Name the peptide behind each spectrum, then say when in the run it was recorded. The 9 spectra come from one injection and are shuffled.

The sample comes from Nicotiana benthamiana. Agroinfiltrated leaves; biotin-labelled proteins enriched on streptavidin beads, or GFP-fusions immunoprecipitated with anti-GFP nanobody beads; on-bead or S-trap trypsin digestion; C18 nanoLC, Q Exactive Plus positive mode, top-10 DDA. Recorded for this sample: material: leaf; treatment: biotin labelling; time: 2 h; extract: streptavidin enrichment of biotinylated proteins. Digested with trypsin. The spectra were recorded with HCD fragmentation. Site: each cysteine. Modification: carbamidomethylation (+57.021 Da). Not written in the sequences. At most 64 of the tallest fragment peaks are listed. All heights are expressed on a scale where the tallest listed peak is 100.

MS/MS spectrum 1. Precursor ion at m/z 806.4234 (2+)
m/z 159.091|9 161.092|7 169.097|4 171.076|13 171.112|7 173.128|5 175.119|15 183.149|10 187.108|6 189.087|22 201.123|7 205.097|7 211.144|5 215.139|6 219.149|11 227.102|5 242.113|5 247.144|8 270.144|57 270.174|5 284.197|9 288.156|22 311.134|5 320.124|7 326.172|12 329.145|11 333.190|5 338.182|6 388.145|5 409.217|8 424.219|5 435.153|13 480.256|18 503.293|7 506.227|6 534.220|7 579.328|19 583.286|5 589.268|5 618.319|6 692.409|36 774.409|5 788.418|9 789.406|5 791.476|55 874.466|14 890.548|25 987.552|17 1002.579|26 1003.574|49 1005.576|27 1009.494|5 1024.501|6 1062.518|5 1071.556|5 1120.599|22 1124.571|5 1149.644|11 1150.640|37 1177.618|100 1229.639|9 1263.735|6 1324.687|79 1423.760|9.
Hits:
1) TSVFGDDVVIVAAYR [99%]
Matched peaks: 1177.618 [y11+]; 1324.687 [y12+]; 270.144 [b3-H2O+]; 791.476 [y7+]; 692.409 [y6+]; 1005.576 [y9+]; 890.548 [y8+]; 1120.599 [y10+]; 189.087 [b2+]; 288.156 [b3+]; 579.328 [y5+]; 480.256 [y4+]; 987.552 [y9-H2O+]; 175.119 [y1+]; 171.076 [b2-H2O+]; 435.153 [internal-FGDD]; 219.149 [internal-VF-CO]; 284.197 [internal-IVA]; 1423.760 [y13+]; 409.217 [y3+]; 247.144 [internal-VF]; 205.097 [internal-FG]; 161.092 [a2+]; 503.293 [y9++]; 171.112 [internal-VA]; 320.124 [internal-FGD]; 338.182 [y2+]; 187.108 [internal-SV]; 169.097 [internal-SV-H2O]
Retention time: 38.7 min

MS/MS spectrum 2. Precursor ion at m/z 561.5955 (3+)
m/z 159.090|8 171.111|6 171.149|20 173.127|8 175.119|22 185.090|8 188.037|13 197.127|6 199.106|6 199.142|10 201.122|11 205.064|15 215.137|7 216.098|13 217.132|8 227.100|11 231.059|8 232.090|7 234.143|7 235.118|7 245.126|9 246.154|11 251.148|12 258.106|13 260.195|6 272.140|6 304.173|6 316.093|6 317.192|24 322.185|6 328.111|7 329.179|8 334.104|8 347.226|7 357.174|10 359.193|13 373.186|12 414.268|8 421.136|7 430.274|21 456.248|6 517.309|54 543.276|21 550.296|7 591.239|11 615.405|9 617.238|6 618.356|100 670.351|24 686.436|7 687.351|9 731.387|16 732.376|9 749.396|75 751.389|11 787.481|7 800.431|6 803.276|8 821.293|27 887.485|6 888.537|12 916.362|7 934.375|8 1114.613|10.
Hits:
1) GM(ox)ESGIDDIMTSLAAR [99%]
Matched peaks: 618.356 [y6+]; 749.396 [y7+]; 517.309 [y5+]; 821.293 [b8+]; 317.192 [y3+]; 175.119 [y1+]; 430.274 [y4+]; 731.387 [y7-H2O+]; 205.064 [b2+]; 201.122 [internal-SL]; 591.239 [b6+]; 246.154 [y2+]; 732.376 [y7-NH3+]; 173.127 [internal-SL-CO]; 803.276 [b8-H2O+]; 934.375 [b9+]; 334.104 [b3+]; 231.059 [internal-DD]; 421.136 [b4+]; 916.362 [b9-H2O+]; 171.111 [internal-GI]; 316.093 [b3-H2O+]
Retention time: 38.9 min

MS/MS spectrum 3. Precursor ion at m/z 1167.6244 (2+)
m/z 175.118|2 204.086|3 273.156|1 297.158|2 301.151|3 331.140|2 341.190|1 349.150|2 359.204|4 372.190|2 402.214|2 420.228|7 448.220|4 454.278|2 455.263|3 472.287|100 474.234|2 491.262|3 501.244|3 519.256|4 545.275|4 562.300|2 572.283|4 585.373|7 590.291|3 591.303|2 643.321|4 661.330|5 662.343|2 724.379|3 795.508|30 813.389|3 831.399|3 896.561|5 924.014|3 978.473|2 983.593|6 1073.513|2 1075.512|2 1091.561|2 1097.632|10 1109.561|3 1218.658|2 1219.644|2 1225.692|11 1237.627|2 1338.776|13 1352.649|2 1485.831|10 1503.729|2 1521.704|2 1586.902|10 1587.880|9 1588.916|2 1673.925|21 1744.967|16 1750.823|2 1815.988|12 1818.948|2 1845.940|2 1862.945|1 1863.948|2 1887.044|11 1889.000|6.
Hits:
1) FGSGVAAASTFLQNSTPLIPSRI [99%]
Matched peaks: 472.287 [y4+]; 795.508 [y7+]; 1673.925 [y15+]; 1744.967 [y16+]; 1338.776 [y12+]; 1815.988 [y17+]; 1225.692 [y11+]; 1887.044 [y18+]; 1097.632 [y10+]; 1485.831 [y13+]; 1586.902 [y14+]; 585.373 [y5+]; 420.228 [a5+]; 983.593 [y9+]; 661.330 [b8+]; 896.561 [y8+]; 643.321 [b8-H2O+]; 519.256 [b6+]; 572.283 [b7-H2O+]; 448.220 [b5+]; 491.262 [a6+]; 831.399 [b10-H2O+]; 590.291 [b7+]; 455.263 [y4-NH3+]; 1109.561 [b12+]; 501.244 [b6-H2O+]; 301.151 [internal-GSGV]; 978.473 [b11-H2O+]; 562.300 [a7+]; 1845.940 [b19-NH3+]; 1863.948 [b19+ isotope]; 1237.627 [b13+]; 349.150 [b4+]; 454.278 [y4-H2O+]; 1091.561 [b12-H2O+]; 331.140 [b4-H2O+]; 1862.945 [b19+]
Retention time: 46.8 min

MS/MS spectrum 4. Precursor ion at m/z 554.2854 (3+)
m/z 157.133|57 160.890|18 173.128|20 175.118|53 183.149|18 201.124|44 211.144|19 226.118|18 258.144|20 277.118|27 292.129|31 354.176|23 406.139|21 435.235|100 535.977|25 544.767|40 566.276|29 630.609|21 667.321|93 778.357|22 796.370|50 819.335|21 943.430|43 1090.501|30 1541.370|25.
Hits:
1) ISAVSIFFETMPYR [99%]
Matched peaks: 435.235 [y3+]; 667.321 [y5+]; 175.118 [y1+]; 796.370 [y6+]; 201.124 [b2+]; 943.430 [y7+]; 1090.501 [y8+]; 566.276 [y4+]; 277.118 [internal-FE]; 778.357 [y6-H2O+]; 173.128 [a2+]; 258.144 [internal-SAV]
Retention time: 47.9 min

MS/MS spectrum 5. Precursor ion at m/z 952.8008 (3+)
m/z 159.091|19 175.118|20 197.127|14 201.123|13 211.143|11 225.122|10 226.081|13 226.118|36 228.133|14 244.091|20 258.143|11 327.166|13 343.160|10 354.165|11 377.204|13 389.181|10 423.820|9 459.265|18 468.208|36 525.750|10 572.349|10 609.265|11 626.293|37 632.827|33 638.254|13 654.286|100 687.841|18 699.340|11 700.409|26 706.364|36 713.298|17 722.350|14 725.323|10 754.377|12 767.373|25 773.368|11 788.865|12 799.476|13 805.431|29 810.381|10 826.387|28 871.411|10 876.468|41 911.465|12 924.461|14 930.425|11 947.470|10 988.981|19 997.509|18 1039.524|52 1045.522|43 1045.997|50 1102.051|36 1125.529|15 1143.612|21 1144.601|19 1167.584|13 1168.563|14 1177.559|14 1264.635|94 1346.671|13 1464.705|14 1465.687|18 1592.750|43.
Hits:
1) (pyro)-QLENWLIENHGFQPQYAVSELTEK [99%]
Matched peaks: 654.286 [b5+]; 1264.635 [y11+]; 1039.524 [y9+]; 1592.750 [b13+]; 1045.522 [y18++]; 876.468 [y8+]; 626.293 [a5+]; 706.364 [y6+]; 468.208 [b4+]; 226.118 [internal-QP]; 1102.051 [y19++]; 632.827 [y11++]; 805.431 [y7+]; 767.373 [b6+]; 244.091 [internal-EN]; 988.981 [y17++]; 159.091 [Imm-W]; 687.841 [y12-H2O++]; 1464.705 [b12+]; 924.461 [y16++]; 197.127 [a2+]; 1167.584 [y10+]; 377.204 [y3+]; 226.081 [internal-EN-H2O]; 354.165 [b3+]; 258.143 [y2-H2O+]; 225.122 [b2+]; 389.181 [internal-PQY]
Retention time: 49.4 min

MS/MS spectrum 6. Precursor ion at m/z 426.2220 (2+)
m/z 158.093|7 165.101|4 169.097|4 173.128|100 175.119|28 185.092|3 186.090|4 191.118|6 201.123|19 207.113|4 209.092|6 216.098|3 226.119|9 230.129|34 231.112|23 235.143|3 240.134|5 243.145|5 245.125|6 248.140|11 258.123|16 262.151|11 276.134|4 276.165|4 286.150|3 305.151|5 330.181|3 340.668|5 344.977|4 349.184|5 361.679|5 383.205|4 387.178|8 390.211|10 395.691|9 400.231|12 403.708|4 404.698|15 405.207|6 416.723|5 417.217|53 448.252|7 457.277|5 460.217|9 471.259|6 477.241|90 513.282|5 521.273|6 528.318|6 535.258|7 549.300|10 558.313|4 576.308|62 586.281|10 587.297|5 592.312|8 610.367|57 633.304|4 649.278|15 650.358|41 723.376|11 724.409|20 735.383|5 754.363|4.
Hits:
1) QFVSQSR [99%]
Matched peaks: 477.241 [y4+]; 576.308 [y5+]; 417.217 [precursor-H2O++]; 175.119 [y1+]; 258.123 [b2-H2O+]; 248.140 [a2+]; 723.376 [y6+]; 262.151 [y2+]; 390.211 [y3+]; 460.217 [y4-NH3+]; 158.093 [y1-NH3+]; 245.125 [y2-NH3+]; 276.134 [b2+]
Retention time: 11.7 min

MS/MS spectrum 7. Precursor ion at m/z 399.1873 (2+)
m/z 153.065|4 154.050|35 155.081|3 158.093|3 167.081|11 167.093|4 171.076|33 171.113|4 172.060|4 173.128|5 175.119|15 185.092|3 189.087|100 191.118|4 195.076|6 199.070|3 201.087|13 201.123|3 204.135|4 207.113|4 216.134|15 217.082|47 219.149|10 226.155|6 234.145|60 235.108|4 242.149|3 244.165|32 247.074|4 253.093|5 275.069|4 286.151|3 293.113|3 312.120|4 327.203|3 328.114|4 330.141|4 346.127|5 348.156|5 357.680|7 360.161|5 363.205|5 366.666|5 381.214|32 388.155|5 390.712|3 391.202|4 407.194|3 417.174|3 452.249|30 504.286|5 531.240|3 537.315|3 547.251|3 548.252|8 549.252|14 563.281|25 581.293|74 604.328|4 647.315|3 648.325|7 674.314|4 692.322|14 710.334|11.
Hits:
1) SEEAFSK [99%]
Matched peaks: 189.087 [a2+]; 581.293 [y5+]; 234.145 [y2+]; 217.082 [b2+]; 381.214 [y3+]; 452.249 [y4+]; 563.281 [y5-H2O+]; 216.134 [y2-H2O+]; 692.322 [y6-H2O+]; 201.087 [internal-EA]; 710.334 [y6+]; 346.127 [b3+]; 348.156 [internal-EAF]; 363.205 [y3-H2O+]; 328.114 [b3-H2O+]; 207.113 [internal-FS-CO]; 235.108 [internal-FS]; 199.070 [b2-H2O+]
Retention time: 11.1 min

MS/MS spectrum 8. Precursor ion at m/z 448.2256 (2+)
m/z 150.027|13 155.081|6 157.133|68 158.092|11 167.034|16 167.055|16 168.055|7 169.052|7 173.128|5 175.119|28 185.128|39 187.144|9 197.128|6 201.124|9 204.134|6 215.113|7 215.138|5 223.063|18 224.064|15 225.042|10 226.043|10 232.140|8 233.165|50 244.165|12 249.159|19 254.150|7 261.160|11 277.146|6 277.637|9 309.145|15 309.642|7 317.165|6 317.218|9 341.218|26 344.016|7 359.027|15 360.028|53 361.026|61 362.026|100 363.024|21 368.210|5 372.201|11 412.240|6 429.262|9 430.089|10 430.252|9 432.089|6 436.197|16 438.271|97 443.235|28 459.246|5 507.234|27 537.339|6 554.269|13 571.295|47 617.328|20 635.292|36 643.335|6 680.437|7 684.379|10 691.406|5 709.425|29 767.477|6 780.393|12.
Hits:
1) FLQAGM(ox)GR [99%]
Matched peaks: 233.165 [a2+]; 571.295 [y6-CH4SO+]; 635.292 [y6+]; 175.119 [y1+]; 443.235 [y5-CH4SO+]; 507.234 [y5+]; 436.197 [y4+]; 261.160 [b2+]; 158.092 [y1-NH3+]; 372.201 [y4-CH4SO+]; 684.379 [y7-CH4SO+]; 232.140 [y2+]; 215.113 [y2-NH3+]
Probable co-eluting peptide: ALATVPPPK [z=2] - 185.128 [b2+]; 244.165 [y2+]; 341.218 [y3+]; 438.271 [y4+]; 537.339 [y5+]; 709.425 [y7+]
Retention time: 15.5 min

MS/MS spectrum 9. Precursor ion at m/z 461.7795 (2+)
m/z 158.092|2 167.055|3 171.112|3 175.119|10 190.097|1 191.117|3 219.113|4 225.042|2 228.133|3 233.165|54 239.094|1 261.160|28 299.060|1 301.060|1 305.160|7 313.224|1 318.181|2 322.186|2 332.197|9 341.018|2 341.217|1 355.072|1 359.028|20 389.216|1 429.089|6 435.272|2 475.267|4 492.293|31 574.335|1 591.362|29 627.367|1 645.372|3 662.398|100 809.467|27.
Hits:
1) LFAVGLFR [99%]
Matched peaks: 662.398 [y6+]; 233.165 [a2+]; 492.293 [y4+]; 591.362 [y5+]; 261.160 [b2+]; 809.467 [y7+]; 175.119 [y1+]; 332.197 [b3+]; 305.160 [y2-NH3+]; 219.113 [internal-FA]; 475.267 [y4-NH3+]; 228.133 [internal-AVG]; 191.117 [internal-FA-CO]; 645.372 [y6-NH3+]; 171.112 [internal-AV]; 318.181 [internal-FAV]; 435.272 [y3+]; 322.186 [y2+]; 158.092 [y1-NH3+]; 574.335 [y5-NH3+]; 341.217 [internal-AVGL]
Retention time: 39.2 min